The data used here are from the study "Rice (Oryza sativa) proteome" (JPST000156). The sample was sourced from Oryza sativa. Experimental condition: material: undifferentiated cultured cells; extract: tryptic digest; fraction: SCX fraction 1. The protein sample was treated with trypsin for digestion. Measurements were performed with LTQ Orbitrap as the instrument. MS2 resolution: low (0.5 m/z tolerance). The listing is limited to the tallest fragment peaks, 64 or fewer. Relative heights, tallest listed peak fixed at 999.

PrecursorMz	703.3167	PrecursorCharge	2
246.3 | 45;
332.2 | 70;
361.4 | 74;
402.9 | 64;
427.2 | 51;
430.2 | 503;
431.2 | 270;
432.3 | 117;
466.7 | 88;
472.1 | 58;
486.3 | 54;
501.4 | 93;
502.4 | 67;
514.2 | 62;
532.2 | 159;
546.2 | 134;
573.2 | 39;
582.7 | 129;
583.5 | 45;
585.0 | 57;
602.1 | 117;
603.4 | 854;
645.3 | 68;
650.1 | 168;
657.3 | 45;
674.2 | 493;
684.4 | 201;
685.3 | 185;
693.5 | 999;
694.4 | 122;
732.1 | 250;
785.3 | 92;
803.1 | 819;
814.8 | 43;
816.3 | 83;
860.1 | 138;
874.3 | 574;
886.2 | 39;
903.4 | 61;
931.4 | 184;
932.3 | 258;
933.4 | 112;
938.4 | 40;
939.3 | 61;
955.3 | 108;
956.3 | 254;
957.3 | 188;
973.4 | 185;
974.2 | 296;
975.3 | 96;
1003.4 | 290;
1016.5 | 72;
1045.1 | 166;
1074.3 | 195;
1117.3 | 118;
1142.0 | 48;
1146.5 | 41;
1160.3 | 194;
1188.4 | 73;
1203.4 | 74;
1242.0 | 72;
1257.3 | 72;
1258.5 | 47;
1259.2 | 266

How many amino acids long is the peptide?
Peptide length = 14 residues.

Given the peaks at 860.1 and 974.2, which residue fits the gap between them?
Gap: 114.1 | Match: asparagine (N) | Residue mass: 114.0

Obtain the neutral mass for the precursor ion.
Taking the proton mass 1.00728 off the m/z and then multiplying by 2 gives 1404.619 Da.

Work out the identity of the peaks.
246.3 = y2, 332.2 = b3, 402.9 = b4, 514.2 = b5-H2O, 532.2 = b5, 546.2 = y5, 602.1 = y12^2+, 603.4 = y6, 657.3 = y7-NH3, 674.2 = y7, 732.1 = b7, 785.3 = b8-H2O or y8-H2O, 803.1 = y8 or b8, 860.1 = b9, 874.3 = y9, 956.3 = b10-H2O, 957.3 = b10-H2O 13C, 974.2 = b10, 975.3 = b10 13C, 1003.4 = y10, 1045.1 = b11, 1074.3 = y11, 1160.3 = b12, 1203.4 = y12, 1257.3 = y13-NH3, 1258.5 = y13-NH3 13C, 1259.2 = b13

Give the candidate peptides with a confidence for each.
MAEAEAEAGNADVK (confidence 99%)

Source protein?
Expressed protein (LOC_Os03g40010, Q10H93), residues 117 to 130; the same sequence is also encoded elsewhere (other genes: 2).